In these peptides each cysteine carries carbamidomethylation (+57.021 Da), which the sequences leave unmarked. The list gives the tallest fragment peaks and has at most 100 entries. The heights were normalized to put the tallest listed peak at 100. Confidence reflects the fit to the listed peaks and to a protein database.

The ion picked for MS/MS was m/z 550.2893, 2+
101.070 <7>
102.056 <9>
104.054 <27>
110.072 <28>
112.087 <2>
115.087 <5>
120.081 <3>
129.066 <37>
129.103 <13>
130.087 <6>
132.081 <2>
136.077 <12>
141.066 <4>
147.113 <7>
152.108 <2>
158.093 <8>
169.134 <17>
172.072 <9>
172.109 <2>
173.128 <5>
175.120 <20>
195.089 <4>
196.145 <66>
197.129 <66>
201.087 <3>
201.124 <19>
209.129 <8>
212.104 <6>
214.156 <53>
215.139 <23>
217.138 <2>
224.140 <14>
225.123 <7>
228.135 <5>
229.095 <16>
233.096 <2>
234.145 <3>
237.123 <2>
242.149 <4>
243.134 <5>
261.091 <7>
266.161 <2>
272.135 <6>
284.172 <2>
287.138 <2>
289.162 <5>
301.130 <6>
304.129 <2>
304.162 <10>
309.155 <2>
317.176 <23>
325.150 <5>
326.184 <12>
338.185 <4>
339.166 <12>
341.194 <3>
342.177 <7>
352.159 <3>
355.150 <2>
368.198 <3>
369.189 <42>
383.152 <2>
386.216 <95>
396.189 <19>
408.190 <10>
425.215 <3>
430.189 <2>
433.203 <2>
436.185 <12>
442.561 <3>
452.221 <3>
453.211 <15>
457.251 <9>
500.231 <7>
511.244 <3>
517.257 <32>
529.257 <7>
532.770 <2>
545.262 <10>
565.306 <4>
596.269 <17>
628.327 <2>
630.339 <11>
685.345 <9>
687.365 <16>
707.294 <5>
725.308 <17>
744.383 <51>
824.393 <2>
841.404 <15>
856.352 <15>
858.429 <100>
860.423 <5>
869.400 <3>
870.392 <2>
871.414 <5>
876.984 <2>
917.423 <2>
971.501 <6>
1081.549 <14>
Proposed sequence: QINGGLMPGGR, 0.99
Mods: none
Chemical formula: C45H78N16O14S
Monoisotopic mass: 1098.5604 Da
Mass error: +3.3 ppm
Intensity explained: 51%
Cleavages seen: 9 of 10
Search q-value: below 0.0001
Residues the ladder does not order: none
What each peak is:
ion	m/z
y9	858.429
y4	386.216
a2	214.156
y8	744.383
y4-NH3	369.189
y5	517.257
M immonium	104.054
y1	175.120
b4-NH3	396.189
int NGG	229.095
y7	687.365
b5-NH3	453.211
y9-NH3	841.404
b2-H2O	224.140
b3-NH3	339.166
y6	630.339
int NG	172.072
y1-NH3	158.093
a1	101.070
b2-NH3	225.123
y5-NH3	500.231
int INGG	342.177
y10	971.501
int PGG	212.104
y3-NH3	272.135
y3	289.162
int IN	228.135
b3-H2O	338.185
b2	242.149
b6-H2O	565.306
b5-H2O	452.221
R-NH3 immonium	112.087
Likely also present: ELMEYEER (2+), giving b2 243.134, y2 304.162, y3 433.203, y4 596.269, y5 725.308, y6 856.352

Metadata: Sample details: material: cell pellet. Protease: trypsin. Note that the instrument was Q Exactive.